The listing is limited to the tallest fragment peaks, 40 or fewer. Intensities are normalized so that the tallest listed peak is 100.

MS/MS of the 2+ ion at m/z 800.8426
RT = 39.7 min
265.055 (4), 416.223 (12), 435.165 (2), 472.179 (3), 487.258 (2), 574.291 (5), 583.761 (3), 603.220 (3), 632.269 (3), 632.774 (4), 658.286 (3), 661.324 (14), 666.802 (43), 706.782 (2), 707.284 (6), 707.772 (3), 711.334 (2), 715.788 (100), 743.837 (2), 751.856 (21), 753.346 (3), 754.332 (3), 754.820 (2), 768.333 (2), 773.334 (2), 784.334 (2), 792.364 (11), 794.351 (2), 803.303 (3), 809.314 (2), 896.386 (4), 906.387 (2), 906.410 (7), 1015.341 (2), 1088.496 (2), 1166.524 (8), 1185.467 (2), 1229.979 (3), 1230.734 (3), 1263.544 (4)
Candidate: GLPS(ph)PYNMSSAPGSR
ID confidence: 99%
Mods: phosphorylation on S4; Share of listed intensity explained: 81%; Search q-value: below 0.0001; Species: Homo sapiens; Measured neutral mass: 1599.671 Da; Stretches of unproven order: G1-L2, P3-S4, P5-Y6, P12-R15
Explained peaks:
| m/z | ion |
|---|---|
| 715.788 | y13^2 |
| 666.802 | y13-H3PO4^2 |
| 751.856 | precursor-H3PO4^2 |
| 661.324 | y7 |
| 416.223 | y4 |
| 792.364 | y8 |
| 1166.524 | y11 |
| 906.410 | y9 |
| 707.284 | y13-NH3^2 |
| 574.291 | y6 |
| 265.055 | internal PS(ph) |
| 583.761 | y11^2 |
| 487.258 | y5 |
| 711.334 | b7-H3PO4 |
| 1185.467 | b11 |
| 435.165 | b4 |
| 809.314 | b7 |
| 706.782 | y13-H2O^2 |

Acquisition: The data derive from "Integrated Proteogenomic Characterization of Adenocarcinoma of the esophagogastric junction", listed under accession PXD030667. Material from Homo sapiens was analysed. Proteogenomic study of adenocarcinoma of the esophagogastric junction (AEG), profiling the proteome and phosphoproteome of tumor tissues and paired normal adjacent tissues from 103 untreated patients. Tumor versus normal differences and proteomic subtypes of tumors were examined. The protease used was trypsin. For these measurements the instrument was autoflex.